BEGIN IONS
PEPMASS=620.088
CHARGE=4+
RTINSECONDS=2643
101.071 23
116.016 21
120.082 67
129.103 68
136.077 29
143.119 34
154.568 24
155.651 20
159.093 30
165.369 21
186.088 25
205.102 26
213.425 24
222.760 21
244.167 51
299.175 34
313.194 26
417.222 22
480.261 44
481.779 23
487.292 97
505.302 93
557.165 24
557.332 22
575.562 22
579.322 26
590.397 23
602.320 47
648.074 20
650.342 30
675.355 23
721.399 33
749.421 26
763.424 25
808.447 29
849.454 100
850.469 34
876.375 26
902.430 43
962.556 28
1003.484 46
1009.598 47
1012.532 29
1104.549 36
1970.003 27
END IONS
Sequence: LSHAQLAQIIGQITTNWDPATAK
ID confidence: probable, 90%
Theoretical neutral mass: 2476.3074 Da | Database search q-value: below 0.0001 | Taxon: Acididesulfobacillus acetoxydans | Measured neutral mass: 2476.323 Da
Peaks accounted for:
- 101.071: imm(Q)
- 129.103: y1-H2O
- 159.093: imm(W)
- 299.175: internal IGQ
- 481.779: b9++
- 487.292: y5
- 602.320: y6
- 721.399: b7
- 849.454: b8
- 902.430: y8
- 962.556: b9
- 1003.484: y9
- 1104.549: y10

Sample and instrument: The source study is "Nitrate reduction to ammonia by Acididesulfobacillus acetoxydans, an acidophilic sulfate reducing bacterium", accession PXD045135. Sample from Acididesulfobacillus acetoxydans. Experimental condition: strain: DSM 29876; material: cells; medium: anoxic basal medium with glycerol and yeast extract; time: mid-exponential phase; treatment: nitrate as electron acceptor (20 mM nitrate). Digest: trypsin. The instrument in this experiment was Orbitrap Exploris 480; ions were fragmented by HCD.